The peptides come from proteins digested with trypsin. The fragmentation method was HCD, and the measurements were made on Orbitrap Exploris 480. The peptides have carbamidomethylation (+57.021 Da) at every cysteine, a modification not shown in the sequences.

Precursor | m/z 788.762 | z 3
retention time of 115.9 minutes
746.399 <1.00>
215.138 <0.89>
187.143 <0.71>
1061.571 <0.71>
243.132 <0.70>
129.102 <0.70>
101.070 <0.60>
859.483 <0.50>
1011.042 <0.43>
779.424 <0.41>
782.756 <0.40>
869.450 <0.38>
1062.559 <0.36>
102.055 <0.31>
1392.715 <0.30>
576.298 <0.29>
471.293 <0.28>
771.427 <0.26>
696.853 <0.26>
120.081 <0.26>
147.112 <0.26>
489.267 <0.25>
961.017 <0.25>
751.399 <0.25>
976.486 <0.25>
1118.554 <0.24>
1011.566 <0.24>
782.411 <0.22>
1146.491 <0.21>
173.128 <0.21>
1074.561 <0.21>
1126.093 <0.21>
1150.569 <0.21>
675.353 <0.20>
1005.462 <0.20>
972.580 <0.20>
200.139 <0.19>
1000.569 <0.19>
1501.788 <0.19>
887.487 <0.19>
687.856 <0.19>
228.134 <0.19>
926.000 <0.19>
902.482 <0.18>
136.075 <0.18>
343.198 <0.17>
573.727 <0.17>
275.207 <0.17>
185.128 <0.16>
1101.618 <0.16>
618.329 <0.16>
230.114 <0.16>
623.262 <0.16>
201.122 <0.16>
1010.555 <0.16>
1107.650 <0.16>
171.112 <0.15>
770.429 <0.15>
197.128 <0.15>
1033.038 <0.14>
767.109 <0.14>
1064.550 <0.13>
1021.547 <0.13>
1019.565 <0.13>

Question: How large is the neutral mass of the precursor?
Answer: 2363.264 Da = 3 × (m/z − 1.00728).

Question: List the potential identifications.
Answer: IETGIIHVGDEVEILGLGEDKK, strong

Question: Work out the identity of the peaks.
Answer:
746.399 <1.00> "y7"
215.138 <0.89> "a2"
187.143 <0.71> "none"
1061.571 <0.71> "y20^2"
243.132 <0.70> "b2"
129.102 <0.70> "y1-H2O"
101.070 <0.60> "none"
859.483 <0.50> "y8"
1011.042 <0.43> "y19^2"
779.424 <0.41> "none"
782.756 <0.40> "prec-H2O^3"
869.450 <0.38> "y16^2"
1062.559 <0.36> "none"
102.055 <0.31> "imm E"
1392.715 <0.30> "b13"
576.298 <0.29> "y5"
471.293 <0.28> "none"
771.427 <0.26> "none"
696.853 <0.26> "b13^2"
120.081 <0.26> "none"
147.112 <0.26> "y1"
489.267 <0.25> "none"
961.017 <0.25> "none"
751.399 <0.25> "y14^2"
976.486 <0.25> "none"
1118.554 <0.24> "none"
1011.566 <0.24> "none"
782.411 <0.22> "none"
1146.491 <0.21> "none"
173.128 <0.21> "none"
1074.561 <0.21> "none"
1126.093 <0.21> "y21^2"
1150.569 <0.21> "none"
675.353 <0.20> "none"
1005.462 <0.20> "none"
972.580 <0.20> "y9"
200.139 <0.19> "none"
1000.569 <0.19> "none"
1501.788 <0.19> "y14"
887.487 <0.19> "none"
687.856 <0.19> "b13-H2O^2"
228.134 <0.19> "internal GLG"
926.000 <0.19> "y17^2"
902.482 <0.18> "none"
136.075 <0.18> "none"
343.198 <0.17> "none"
573.727 <0.17> "none"
275.207 <0.17> "y2"
185.128 <0.16> "none"
1101.618 <0.16> "y10"
618.329 <0.16> "none"
230.114 <0.16> "none"
623.262 <0.16> "none"
201.122 <0.16> "none"
1010.555 <0.16> "none"
1107.650 <0.16> "none"
171.112 <0.15> "internal GI"
770.429 <0.15> "none"
197.128 <0.15> "none"
1033.038 <0.14> "none"
767.109 <0.14> "none"
1064.550 <0.13> "none"
1021.547 <0.13> "none"
1019.565 <0.13> "none"